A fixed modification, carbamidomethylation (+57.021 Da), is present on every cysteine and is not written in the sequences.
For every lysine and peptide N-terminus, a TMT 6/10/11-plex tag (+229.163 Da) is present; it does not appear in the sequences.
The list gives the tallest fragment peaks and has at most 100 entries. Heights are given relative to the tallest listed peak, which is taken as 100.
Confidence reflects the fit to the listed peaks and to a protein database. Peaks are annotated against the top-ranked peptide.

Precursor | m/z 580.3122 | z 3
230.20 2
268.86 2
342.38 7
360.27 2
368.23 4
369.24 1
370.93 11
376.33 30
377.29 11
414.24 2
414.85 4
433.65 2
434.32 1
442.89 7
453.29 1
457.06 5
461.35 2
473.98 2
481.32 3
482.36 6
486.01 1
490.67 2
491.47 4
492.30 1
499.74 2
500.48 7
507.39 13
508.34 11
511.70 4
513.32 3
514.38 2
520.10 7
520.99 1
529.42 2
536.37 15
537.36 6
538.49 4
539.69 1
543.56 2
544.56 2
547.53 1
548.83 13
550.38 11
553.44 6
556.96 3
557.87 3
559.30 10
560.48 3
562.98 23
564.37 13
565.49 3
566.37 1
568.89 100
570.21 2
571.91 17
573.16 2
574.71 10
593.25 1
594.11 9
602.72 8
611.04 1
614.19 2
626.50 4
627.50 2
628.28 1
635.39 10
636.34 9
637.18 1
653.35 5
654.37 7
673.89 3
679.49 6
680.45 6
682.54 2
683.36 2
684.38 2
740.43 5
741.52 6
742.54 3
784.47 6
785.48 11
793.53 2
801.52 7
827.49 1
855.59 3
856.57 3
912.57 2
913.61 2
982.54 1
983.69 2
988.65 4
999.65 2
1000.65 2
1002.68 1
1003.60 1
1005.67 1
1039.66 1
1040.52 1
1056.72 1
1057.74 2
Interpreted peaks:
376.33 → y1 +K
536.37 → y2 +C
683.36 → y3 +M[Oxidation]
740.43 → y4 +G
370.93 → y4^2
442.89 → y6^2 +GS
513.32 → b3 +ALV
626.50 → b4 +I
741.52 → b5 +D
855.59 → b6 +N
574.71 → precursor-H2O^3
377.29 → y1 isotope
537.36 → y2 isotope
627.50 → b4 isotope
742.54 → b5 isotope
Likeliest peptide: ALVIDNGSGM[Oxidation]CK (high, 99%)
Modified residues: oxidation on M10 | Formula: C67[13C]8H129N17[15N]2O23S2 | Monoisotopic mass: 1737.9159 Da | Explained intensity: 21% | Backbone bonds with an ion: 8 of 11 | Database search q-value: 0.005 | Protein: Actin, cytoplasmic 2 (ACTG1, P63261) | Residues: 7-18 | Species: Homo sapiens | Precursor neutral mass: 1737.915 Da | Order not shown by the fragments: A1-V3, G7-S8

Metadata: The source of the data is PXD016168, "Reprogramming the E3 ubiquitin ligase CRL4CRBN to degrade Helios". Sample from Homo sapiens. Experimental condition: run type: fraction series; strain: Jurkat; material: cells; health: T-cell acute lymphoblastic leukemia cell line; time: 4 hours; tmt channels: vehicle (DMSO) x3, ALV1 1 µM, ALV2 1 µM; fraction: 21. The enzyme used for digestion was trypsin. How were the spectra acquired? On Orbitrap Fusion Lumos, using CID. Fragments were measured at unit resolution, so match them within 0.5 m/z.